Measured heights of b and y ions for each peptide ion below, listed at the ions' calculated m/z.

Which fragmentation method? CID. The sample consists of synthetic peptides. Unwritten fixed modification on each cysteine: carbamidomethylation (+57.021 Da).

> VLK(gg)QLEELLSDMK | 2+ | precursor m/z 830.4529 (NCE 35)
278.153, 10.00 = y2+
353.694, 2.00 = y6++
393.180, 5.00 = y3+
455.298, 22.00 = b3+
480.212, 22.00 = y4+
534.308, 1.00 = b8++
539.278, 1.00 = y9++
583.356, 5.00 = b4+
593.296, 18.01 = y5+
696.440, 22.00 = b5+
706.380, 18.01 = y6+
724.377, 100.00 = y11++
757.400, 1.00 = b12++
780.919, 15.00 = y12++
835.423, 4.00 = y7+
954.525, 7.00 = b7+
964.466, 27.00 = y8+
1067.609, 11.00 = b8+
1077.550, 26.00 = y9+
1180.694, 27.00 = b9+
1205.608, 34.01 = y10+
1267.726, 6.00 = b10+
1382.753, 10.00 = b11+
1447.746, 6.00 = y11+
1513.793, 4.00 = b12+

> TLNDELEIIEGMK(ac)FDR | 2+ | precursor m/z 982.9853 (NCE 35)
437.214, 20.00 = y3+
444.209, 4.00 = b4+
573.251, 7.00 = b5+
607.320, 39.99 = y4+
640.321, 6.00 = y10++
686.336, 7.00 = b6+
738.360, 15.00 = y5+
764.882, 2.00 = b13++
795.382, 100.00 = y6+
815.378, 12.00 = b7+
818.898, 18.99 = y13++
838.416, 16.00 = b14++
875.919, 5.00 = y14++
895.930, 12.00 = b15++
924.424, 87.01 = y7+
928.462, 33.01 = b8+
932.461, 6.00 = y15++
1037.508, 81.98 = y8+
1041.546, 15.00 = b9+
1150.593, 42.99 = y9+
1170.589, 45.00 = b10+
1227.610, 9.00 = b11+
1279.635, 40.99 = y10+
1358.651, 12.00 = b12+
1392.719, 15.00 = y11+
1528.756, 14.00 = b13+
1636.789, 2.00 = y13+
1675.825, 10.00 = b14+
1750.832, 3.00 = y14+
1790.852, 1.00 = b15+

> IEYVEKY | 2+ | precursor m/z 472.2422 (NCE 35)
182.081, 12.00 = y1+
243.134, 43.99 = b2+
310.176, 4.00 = y2+
351.179, 2.00 = y5++
381.705, 4.00 = b6++
406.197, 8.00 = b3+
415.700, 8.00 = y6++
439.219, 7.00 = y3+
505.266, 4.00 = b4+
538.287, 12.00 = y4+
634.308, 7.00 = b5+
701.350, 100.00 = y5+
762.403, 15.00 = b6+
830.393, 7.00 = y6+